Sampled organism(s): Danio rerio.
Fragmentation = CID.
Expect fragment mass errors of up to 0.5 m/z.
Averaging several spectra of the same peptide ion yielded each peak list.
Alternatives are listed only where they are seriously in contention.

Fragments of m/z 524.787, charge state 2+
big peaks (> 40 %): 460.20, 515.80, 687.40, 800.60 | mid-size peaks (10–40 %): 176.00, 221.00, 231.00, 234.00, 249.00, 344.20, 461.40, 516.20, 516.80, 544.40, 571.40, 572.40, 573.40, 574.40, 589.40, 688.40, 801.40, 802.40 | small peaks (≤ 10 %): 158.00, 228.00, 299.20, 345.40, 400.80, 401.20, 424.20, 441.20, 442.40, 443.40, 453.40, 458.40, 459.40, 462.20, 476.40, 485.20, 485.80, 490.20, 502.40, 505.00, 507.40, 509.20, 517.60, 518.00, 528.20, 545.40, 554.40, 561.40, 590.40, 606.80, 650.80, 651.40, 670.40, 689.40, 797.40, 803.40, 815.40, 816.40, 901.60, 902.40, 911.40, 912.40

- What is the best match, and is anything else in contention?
  FTLNIPESK
How sure: very high, 99%

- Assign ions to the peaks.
  221.00 is a2; 231.00 is b2-H2O or y4++; 234.00 is y2; 249.00 is b2; 344.20 is b3-H2O or y6++; 400.80 is y7++; 442.40 is y8-H2O++ or y4-H2O; 458.40 is b4-H2O; 459.40 is b4-NH3; 460.20 is y4; 461.40 is y4 13C; 476.40 is b4; 515.80 is parent-H2O++; 561.40 is a5; 571.40 is b5-H2O; 572.40 is b5-NH3; 573.40 is y5; 574.40 is y5 13C; 589.40 is b5; 590.40 is b5 13C; 670.40 is y6-NH3; 687.40 is y6; 688.40 is y6 13C; 797.40 is b7-H2O; 800.60 is y7; 801.40 is y7 13C; 815.40 is b7; 901.60 is y8

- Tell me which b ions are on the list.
  b2, b4, b5 and b7.

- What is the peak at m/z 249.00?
  At m/z 249.00: b2, corresponding to the first 2 residues (FT), charge 1+.